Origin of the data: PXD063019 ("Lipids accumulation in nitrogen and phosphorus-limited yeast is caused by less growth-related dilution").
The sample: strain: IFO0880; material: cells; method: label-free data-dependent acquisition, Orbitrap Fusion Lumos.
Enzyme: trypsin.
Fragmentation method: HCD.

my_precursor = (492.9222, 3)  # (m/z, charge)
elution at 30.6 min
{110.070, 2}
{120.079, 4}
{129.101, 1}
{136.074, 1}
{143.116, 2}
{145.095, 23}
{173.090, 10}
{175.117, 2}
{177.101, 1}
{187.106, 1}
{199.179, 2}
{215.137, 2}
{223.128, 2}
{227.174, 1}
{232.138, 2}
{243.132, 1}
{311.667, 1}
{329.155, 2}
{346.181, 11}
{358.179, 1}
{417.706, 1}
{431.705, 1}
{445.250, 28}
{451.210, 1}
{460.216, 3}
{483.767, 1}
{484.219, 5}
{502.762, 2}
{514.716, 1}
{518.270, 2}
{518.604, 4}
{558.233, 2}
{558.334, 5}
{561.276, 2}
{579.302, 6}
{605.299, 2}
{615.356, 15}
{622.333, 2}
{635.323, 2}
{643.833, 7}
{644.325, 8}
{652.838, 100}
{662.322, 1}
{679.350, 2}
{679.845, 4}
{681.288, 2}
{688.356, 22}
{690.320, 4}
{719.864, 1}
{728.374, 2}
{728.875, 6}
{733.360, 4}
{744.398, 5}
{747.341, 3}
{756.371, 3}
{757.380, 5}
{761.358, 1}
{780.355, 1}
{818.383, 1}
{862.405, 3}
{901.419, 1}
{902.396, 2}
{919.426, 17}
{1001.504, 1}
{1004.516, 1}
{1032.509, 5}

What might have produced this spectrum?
{"TAFREQEGIVNGR": 0.99}

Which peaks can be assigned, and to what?
652.838 y11++, 445.250 y4+, 145.095 a2+, 688.356 y12++, 919.426 b8+, 615.356 y6+, 346.181 y3+, 173.090 b2+, 644.325 y11-NH3++, 643.833 y11-H2O++, 579.302 y10++, 1032.509 b9+, 558.334 y5+, 744.398 y7+, 733.360 b6+, 120.079 F immonium, 679.845 y12-NH3++, 862.405 b7+, 460.216 b8++, 679.350 y12-H2O++, 223.128 y4++, 561.276 internal FREQ, 232.138 y2+, 605.299 b5+, 329.155 y3-NH3+, 902.396 b8-NH3+, 175.117 y1+, 431.705 b7++, 451.210 b8-H2O++, 1001.504 y9+, 901.419 b8-H2O+, 1004.516 a9+, 358.179 b6-H2O++

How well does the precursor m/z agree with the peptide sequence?
By calculation the m/z is 492.9233, which means an error of -2.2 ppm.

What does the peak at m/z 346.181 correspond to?
Ion: y3+. m/z: 346.181. Corresponds to the last 3 residues (NGR), charge 1+.